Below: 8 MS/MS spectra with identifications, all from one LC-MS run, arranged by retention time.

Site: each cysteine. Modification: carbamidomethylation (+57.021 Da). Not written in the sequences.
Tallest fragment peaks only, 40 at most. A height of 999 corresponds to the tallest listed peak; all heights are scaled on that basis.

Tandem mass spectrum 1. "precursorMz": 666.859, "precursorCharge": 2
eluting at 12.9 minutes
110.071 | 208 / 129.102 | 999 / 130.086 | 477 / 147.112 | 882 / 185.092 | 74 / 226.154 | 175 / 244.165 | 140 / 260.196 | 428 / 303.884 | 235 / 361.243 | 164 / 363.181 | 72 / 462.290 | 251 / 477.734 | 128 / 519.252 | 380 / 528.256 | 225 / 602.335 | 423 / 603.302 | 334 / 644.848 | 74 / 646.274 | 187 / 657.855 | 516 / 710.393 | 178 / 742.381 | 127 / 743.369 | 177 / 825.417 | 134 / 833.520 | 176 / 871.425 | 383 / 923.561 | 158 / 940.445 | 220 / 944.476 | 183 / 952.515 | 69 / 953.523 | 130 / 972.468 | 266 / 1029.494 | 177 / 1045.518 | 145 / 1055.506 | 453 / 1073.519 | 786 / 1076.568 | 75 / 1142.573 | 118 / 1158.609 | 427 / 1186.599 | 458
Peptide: ELRENTQTTIK
Confidence in the match: almost certain, 99%
Calculated monoisotopic mass: 1331.7045 Da | Intensity explained: 70% | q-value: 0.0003 | Precursor neutral mass: 1331.703 Da | Order not fixed by the main ion series: L2-T6
Annotated peaks:
129.102: y1-H2O
130.086: y1-NH3
147.112: y1
260.196: y2
361.243: y3
363.181: b6-H2O++
462.290: y4
477.734: b8-H2O++
528.256: b9-H2O++
602.335: y10++
657.855: prec-H2O++
743.369: b6
871.425: b7
944.476: a8
972.468: b8
1045.518: a9
1055.506: b9-H2O
1073.519: b9
1158.609: a10
1186.599: b10

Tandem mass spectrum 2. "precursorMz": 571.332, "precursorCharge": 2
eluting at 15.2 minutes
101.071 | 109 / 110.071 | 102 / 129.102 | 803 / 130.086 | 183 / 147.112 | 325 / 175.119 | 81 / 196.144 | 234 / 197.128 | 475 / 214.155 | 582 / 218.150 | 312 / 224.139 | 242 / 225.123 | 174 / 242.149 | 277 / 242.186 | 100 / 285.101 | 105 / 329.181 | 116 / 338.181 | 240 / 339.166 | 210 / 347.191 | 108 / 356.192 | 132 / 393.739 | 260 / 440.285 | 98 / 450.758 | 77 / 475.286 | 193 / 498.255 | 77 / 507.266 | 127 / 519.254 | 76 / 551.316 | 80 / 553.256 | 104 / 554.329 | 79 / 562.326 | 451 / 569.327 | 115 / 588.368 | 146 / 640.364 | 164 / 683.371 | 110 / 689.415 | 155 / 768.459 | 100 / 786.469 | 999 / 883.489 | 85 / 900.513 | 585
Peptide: QLNPTLKEAK
Confidence in the match: almost certain, 99%
Calculated monoisotopic mass: 1140.6503 Da | Intensity explained: 82% | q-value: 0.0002 | Precursor neutral mass: 1140.649 Da | Order not fixed by the main ion series: Q1-L2
Annotated peaks:
101.071: a1
129.102: y1-H2O
130.086: y1-NH3
147.112: y1
214.155: a2
218.150: y2
224.139: b2-H2O
225.123: b2-NH3
242.149: b2
242.186: internal LK
329.181: y3-H2O
338.181: b3-H2O
339.166: b3-NH3
347.191: y3
356.192: b3
393.739: y7++
440.285: internal PTLK
450.758: y8++
475.286: y4
562.326: prec-H2O++
569.327: internal PTLKE
588.368: y5
640.364: internal PTLKEA
689.415: y6
768.459: y7-H2O
786.469: y7
883.489: y8-NH3
900.513: y8

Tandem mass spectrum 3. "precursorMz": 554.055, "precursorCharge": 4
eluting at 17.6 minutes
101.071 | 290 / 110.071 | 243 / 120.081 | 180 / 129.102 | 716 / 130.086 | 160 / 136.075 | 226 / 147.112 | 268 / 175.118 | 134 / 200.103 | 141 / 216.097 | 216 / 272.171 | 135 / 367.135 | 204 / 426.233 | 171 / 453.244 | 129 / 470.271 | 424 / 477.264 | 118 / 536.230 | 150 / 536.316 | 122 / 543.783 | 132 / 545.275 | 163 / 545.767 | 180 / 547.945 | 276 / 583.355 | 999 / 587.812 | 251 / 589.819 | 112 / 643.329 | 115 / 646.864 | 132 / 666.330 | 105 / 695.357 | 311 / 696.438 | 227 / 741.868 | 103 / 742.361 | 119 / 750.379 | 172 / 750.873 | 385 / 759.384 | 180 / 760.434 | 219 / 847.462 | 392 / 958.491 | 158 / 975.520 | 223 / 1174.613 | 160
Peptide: KAAAQLLQSQAQQSGAQQTKK
Confidence in the match: highly likely, 90%
Calculated monoisotopic mass: 2212.1924 Da | Intensity explained: 69% | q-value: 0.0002 | Precursor neutral mass: 2212.191 Da | Order not fixed by the main ion series: K1-Q5, S9-Q10, A11-Q12, G15-K20
Annotated peaks:
101.071: Q immonium
129.102: y1-H2O
130.086: y1-NH3
147.112: y1
200.103: internal AQ
216.097: internal QS
453.244: b5-NH3
470.271: b5
543.783: y10-NH3++
583.355: b6
587.812: y11++
643.329: y12-NH3++
695.357: y13++
696.438: b7
750.379: y14-H2O++
750.873: y14-NH3++
759.384: y14++
760.434: y7
847.462: y8
958.491: y9-NH3
975.520: y9
1174.613: y11

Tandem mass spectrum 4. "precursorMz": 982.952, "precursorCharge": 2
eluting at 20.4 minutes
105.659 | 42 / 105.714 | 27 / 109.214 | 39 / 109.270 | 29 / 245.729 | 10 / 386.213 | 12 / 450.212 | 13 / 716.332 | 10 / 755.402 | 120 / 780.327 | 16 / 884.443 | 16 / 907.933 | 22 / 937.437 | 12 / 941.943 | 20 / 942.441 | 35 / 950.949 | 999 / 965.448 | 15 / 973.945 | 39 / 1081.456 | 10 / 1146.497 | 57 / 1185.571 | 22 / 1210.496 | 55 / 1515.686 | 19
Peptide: LQRELDEATESNEAM(ox)GR
Confidence in the match: highly likely, 90%
Calculated monoisotopic mass: 1963.8905 Da | Intensity explained: 85% | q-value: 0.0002 | Precursor neutral mass: 1963.889 Da | Order not fixed by the main ion series: L1-D6, A8-E10, S11-E13, A14-R17
Annotated peaks:
386.213: y4-CH4SO
450.212: y4
716.332: y7-CH4SO
755.402: b6
780.327: y7
884.443: b7
950.949: prec-CH4SO++
973.945: prec-H2O++
1081.456: y10
1146.497: y11-CH4SO
1185.571: b10
1210.496: y11
1515.686: b13

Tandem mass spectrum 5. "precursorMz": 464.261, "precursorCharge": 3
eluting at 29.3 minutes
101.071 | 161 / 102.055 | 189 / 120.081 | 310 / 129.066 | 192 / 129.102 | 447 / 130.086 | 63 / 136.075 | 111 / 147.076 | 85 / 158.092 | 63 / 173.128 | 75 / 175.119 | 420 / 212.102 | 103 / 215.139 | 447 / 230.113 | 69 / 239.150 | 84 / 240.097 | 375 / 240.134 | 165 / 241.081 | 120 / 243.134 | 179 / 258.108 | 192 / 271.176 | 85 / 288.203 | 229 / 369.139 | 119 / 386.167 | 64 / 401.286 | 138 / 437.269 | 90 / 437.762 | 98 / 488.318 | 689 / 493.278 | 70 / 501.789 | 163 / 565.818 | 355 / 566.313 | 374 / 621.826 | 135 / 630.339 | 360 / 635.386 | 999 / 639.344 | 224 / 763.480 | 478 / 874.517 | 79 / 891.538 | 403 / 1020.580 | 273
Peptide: IEQEQKFSIIR
Confidence in the match: almost certain, 98%
Calculated monoisotopic mass: 1389.7616 Da | Intensity explained: 81% | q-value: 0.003 | Precursor neutral mass: 1389.761 Da | Order not fixed by the main ion series: none
Annotated peaks:
101.071: Q immonium
102.055: E immonium
120.081: F immonium
158.092: y1-NH3
175.119: y1
215.139: a2
230.113: internal EQ-CO
240.097: internal EQ-H2O
243.134: b2
258.108: internal EQ
271.176: y2-NH3
288.203: y2
386.167: internal QEQ
401.286: y3
437.269: y7-H2O++
437.762: y7-NH3++
488.318: y4
501.789: y8-H2O++
565.818: y9-H2O++
566.313: y9-NH3++
630.339: y10-H2O++
635.386: y5
639.344: y10++
763.480: y6
874.517: y7-NH3
891.538: y7
1020.580: y8

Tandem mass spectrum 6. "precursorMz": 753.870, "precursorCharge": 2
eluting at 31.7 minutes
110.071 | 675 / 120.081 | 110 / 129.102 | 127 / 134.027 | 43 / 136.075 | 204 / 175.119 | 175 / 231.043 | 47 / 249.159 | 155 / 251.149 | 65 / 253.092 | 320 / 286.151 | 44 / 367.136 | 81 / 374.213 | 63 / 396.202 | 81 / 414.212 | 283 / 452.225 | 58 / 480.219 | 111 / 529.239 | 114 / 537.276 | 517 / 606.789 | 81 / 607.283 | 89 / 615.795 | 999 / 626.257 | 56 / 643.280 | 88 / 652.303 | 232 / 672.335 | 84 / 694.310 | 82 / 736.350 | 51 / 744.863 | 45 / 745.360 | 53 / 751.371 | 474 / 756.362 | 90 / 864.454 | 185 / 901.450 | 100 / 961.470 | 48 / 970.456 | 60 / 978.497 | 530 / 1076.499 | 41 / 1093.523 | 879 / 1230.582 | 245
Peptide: YLHDNIVDYAQR
Confidence in the match: almost certain, 99%
Calculated monoisotopic mass: 1505.7263 Da | Intensity explained: 92% | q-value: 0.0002 | Precursor neutral mass: 1505.725 Da | Order not fixed by the main ion series: A10-Q11
Annotated peaks:
110.071: H immonium
136.075: Y immonium
175.119: y1
249.159: a2
251.149: internal LH
253.092: internal HD
286.151: y2-NH3
367.136: internal HDN
374.213: y3
396.202: b3-H2O
414.212: b3
480.219: internal LHDN
529.239: b4
537.276: y4
606.789: y10-H2O++
607.283: y10-NH3++
615.795: y10++
626.257: b5-NH3
643.280: b5
652.303: y5
672.335: y11++
744.863: prec-H2O++
745.360: prec-NH3++
751.371: y6
756.362: b6
864.454: y7
961.470: y8-NH3
970.456: b8
978.497: y8
1076.499: y9-NH3
1093.523: y9
1230.582: y10

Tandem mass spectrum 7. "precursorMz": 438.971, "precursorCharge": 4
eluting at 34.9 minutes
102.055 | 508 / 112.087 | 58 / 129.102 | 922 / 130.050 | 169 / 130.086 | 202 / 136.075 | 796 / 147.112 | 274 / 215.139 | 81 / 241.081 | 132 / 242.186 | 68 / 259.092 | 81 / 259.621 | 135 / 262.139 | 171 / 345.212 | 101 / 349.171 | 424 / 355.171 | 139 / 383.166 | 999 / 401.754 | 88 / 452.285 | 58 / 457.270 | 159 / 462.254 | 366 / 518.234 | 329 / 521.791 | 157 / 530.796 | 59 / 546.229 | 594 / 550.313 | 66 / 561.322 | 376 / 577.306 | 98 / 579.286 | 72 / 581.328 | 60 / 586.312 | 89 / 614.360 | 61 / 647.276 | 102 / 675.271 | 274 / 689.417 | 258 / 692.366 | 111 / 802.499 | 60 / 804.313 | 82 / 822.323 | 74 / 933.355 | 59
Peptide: EDRYEEEIKVLSDK
Confidence in the match: almost certain, 99%
Calculated monoisotopic mass: 1751.8578 Da | Intensity explained: 83% | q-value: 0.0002 | Precursor neutral mass: 1751.855 Da | Order not fixed by the main ion series: E1-E5
Annotated peaks:
102.055: a1
112.087: R-NH3 immonium
129.102: y1-H2O
130.086: y1-NH3
136.075: Y immonium
147.112: y1
241.081: internal EE-H2O
242.186: internal IK
259.092: internal EE
262.139: y2
345.212: y6++
349.171: y3
383.166: b3-H2O
401.754: y7++
457.270: y8-H2O++
462.254: y4
521.791: y9-H2O++
530.796: y9++
546.229: b4-H2O
561.322: y5
586.312: y10-H2O++
675.271: b5-H2O
689.417: y6
802.499: y7
804.313: b6-H2O
822.323: b6
933.355: b7-H2O

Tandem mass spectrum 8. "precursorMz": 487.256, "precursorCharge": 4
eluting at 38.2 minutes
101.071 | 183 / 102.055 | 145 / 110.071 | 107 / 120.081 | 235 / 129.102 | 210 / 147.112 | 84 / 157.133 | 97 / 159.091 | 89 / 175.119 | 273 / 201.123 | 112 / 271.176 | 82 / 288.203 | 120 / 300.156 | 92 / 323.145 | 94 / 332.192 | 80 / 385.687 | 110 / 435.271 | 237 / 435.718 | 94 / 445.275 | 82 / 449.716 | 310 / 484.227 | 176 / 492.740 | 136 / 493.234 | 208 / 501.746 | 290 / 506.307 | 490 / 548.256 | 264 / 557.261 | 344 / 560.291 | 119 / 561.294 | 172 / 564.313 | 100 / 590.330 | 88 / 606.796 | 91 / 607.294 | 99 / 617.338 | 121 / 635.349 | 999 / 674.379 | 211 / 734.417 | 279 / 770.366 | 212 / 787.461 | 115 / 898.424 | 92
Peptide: ANHPHNVQSQVVEAFIR
Confidence in the match: almost certain, 99%
Calculated monoisotopic mass: 1944.9918 Da | Intensity explained: 72% | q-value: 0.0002 | Precursor neutral mass: 1944.995 Da | Order not fixed by the main ion series: A1-H3, P4-H5, N6-V7, Q10-V11
Annotated peaks:
101.071: Q immonium
102.055: E immonium
110.071: H immonium
120.081: F immonium
175.119: y1
271.176: y2-NH3
288.203: y2
300.156: internal VEA
323.145: b3
385.687: b7++
435.271: y3
449.716: b8++
484.227: b9-H2O++
493.234: b9++
506.307: y4
548.256: b10-H2O++
557.261: b5
606.796: b11++
607.294: b11++ 13C
617.338: y5-H2O
635.349: y5
734.417: y6
770.366: b7
898.424: b8

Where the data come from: Sample organism: Homo sapiens. Conditions of this sample: material: right atrium biopsy; clinical group: mitral valve regurgitation; fraction: 12. Peptides were generated by digestion with trypsin. Spectra were recorded on Q Exactive using HCD fragmentation.